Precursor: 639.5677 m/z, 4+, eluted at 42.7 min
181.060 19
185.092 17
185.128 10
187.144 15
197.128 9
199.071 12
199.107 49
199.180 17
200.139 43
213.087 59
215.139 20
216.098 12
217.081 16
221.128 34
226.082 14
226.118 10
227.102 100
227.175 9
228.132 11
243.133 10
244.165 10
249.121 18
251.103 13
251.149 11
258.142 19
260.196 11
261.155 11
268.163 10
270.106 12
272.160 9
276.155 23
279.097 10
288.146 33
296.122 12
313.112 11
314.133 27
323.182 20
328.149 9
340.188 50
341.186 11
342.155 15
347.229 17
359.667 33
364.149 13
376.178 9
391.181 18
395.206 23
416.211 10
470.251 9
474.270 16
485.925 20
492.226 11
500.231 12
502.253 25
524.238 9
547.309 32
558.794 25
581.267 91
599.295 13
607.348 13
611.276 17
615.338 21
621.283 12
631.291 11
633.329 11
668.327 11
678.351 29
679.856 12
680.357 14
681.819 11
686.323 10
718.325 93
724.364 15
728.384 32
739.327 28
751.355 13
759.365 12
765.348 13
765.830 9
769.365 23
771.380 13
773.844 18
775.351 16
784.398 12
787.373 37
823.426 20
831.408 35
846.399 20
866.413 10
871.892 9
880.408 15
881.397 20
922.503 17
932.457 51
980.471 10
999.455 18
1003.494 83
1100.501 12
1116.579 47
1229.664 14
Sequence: (cam)-KHFESTPDTPEIIATIHGEGYR
Match confidence: 40%
Close rivals: KH(cam)FESTPDTPEIIATIHGEGYR, probability 25%; K(cam)HFESTPDTPEIIATIHGEGYR, probability 5%
Too few site-determining ions to place the modification firmly.
Precursor neutral mass: 2554.242 Da
Peaks accounted for, taking the likeliest candidate:
718.325 y6
581.267 y5
1003.494 y9
932.457 y8
340.188 internal PEI
1116.579 y10
787.373 b6
831.408 y7
359.667 y6^2
728.384 y13^2
314.133 internal TPD
502.253 y9^2
558.794 y10^2
769.365 b6-H2O
395.206 y3
615.338 y11^2
323.182 b2
485.925 y13^3
999.455 b8
680.357 y12^2 13C
1229.664 y11
599.295 b4
364.149 internal FES
679.856 y12^2
1100.501 b9
500.231 b8^2
296.122 internal TPD-H2O
866.413 b7-H2O
686.323 b5
416.211 y7^2
470.251 b3
328.149 internal TPE

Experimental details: The sample under study is from Escherichia coli. Digestion enzyme: trypsin. Measured on Q Exactive (HCD).